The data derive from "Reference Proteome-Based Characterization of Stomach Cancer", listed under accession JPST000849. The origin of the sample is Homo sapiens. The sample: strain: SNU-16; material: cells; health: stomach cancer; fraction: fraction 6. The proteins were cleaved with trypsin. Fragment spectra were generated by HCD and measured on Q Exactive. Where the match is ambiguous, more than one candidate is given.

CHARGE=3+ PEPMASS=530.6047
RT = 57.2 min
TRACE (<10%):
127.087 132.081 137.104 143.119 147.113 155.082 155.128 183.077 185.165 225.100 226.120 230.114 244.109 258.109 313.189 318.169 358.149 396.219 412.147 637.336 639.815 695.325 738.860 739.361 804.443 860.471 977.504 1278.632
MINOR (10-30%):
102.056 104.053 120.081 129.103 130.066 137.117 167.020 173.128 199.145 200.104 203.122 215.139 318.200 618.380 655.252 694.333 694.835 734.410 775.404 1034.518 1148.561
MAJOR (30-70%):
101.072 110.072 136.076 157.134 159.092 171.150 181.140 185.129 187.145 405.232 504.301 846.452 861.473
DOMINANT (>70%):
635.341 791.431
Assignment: LAQENGWGVMVSHR(+6.02) (secure)
Mods: a heavy SILAC label on R14
Molecular formula: C62[13C]6H106N22O20S
Monoisotopic mass: 1588.7876 Da
Precursor mass error: +3.0 ppm
Species: Homo sapiens
Neutral mass: 1588.792 Da
Order taken from the database: E4-G6
Fragment matches:
- 635.341: y5
- 791.431: y7
- 405.232: y3
- 504.301: y4
- 157.134: a2
- 159.092: imm(W)
- 181.140: y1
- 110.072: imm(H)
- 101.072: imm(Q)
- 185.129: b2
- 104.053: imm(M)
- 694.835: y12-NH3++
- 734.410: y6
- 203.122: y3++
- 200.104: AQ internal
- 694.333: y12-H2O++
- 318.200: y2
- 102.056: imm(E)
- 739.361: y13++ isotope
- 396.219: y7++
- 977.504: y8
- 313.189: b3
- 258.109: QE internal
- 244.109: GW internal
- 225.100: SH internal
- 230.114: QE-CO internal
- 738.860: y13++